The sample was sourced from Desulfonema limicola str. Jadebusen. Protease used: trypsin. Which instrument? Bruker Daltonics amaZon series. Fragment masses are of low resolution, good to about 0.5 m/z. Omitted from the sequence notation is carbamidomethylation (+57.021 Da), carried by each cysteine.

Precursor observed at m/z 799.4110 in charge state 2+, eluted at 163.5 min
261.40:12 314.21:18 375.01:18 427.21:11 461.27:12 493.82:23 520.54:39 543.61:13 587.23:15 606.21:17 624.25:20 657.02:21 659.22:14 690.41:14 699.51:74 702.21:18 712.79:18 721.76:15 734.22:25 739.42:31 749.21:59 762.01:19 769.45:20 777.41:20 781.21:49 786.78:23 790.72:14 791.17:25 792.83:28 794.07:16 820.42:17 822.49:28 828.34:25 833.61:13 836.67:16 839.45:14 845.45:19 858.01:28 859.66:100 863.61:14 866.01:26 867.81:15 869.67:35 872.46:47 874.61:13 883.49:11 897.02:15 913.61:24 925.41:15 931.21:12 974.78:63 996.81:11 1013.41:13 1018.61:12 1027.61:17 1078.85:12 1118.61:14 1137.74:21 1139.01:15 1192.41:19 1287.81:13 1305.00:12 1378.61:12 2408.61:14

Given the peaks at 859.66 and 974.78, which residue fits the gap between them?
The gap is 115.12, which matches aspartate (D), residue mass 115.03.

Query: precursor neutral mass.
That works out to 1596.807 Da: (m/z − 1.00728) × 2.

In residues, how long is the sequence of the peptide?
A total of 13 residues.

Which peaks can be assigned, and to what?
y4 520.54
y7 859.66
y8 974.78
y9 1137.74
y11(2+) 699.51
b4 461.27
b5 624.25
b6 739.42
b7 836.67
y11-H2O(2+) 690.41
y12-H2O(2+) 734.22
b3-H2O 314.21
b5-H2O 606.21
prec-H2O(2+) 790.72

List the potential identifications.
LSMEYDPEILIFK
Estimated probability: 0.99

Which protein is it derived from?
Cohesin domain-containing protein (dnl_26290, A0A975B842), residues 57 to 69.

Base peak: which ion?
For m/z 859.66, the assignment is y7: the last 7 residues (PEILIFK), charge 1+.

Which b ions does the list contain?
b4, b5, b6 and b7.

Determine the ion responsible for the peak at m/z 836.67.
m/z 836.67 is assigned as b7, that is, the first 7 residues (LSMEYDP), charge 1+.